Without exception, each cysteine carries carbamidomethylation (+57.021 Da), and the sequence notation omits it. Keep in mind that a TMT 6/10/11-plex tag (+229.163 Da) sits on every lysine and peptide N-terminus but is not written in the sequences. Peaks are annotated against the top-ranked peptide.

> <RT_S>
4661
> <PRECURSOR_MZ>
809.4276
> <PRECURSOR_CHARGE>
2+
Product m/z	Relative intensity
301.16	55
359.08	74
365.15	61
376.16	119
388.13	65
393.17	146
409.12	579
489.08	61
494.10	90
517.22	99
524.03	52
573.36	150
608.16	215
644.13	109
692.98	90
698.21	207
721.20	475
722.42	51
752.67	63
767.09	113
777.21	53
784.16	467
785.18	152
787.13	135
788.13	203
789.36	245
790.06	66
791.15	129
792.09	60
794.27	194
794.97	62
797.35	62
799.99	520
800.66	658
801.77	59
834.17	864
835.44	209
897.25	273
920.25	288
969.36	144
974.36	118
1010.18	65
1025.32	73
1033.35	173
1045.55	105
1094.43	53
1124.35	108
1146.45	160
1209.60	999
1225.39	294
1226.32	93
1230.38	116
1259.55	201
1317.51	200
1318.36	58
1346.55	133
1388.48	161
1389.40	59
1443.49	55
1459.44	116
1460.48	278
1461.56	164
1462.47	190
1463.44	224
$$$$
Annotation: y3 +FSR (409.12), y4 +D (524.03), y6 +PY (784.16), y7 +L (897.25), y9 +NI (1124.35), y10 +T (1225.39), b1 +Y (393.17), b2 +T (494.10), b3 +N (608.16), b4 +I (721.20), b5 +L (834.17), b7 +PY (1094.43), b8 +D (1209.60), b10 +FS (1443.49), y6-NH3 (767.09), a1 (365.15), precursor-H2O(2+) (800.66), y6 isotope (785.18), y10 isotope (1226.32)
Leading candidate: YTNILPYDFSR - very strong, 99%
Explained intensity: 48% | Backbone bonds with an ion: 8 of 10 | Neutral mass: 1616.841 Da

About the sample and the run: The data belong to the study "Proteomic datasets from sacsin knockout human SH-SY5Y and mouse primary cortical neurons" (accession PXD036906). The analysed material came from Mus musculus. Digestion was done with trypsin. Ions fragmented via CID. Fragment tolerance: 0.5 m/z.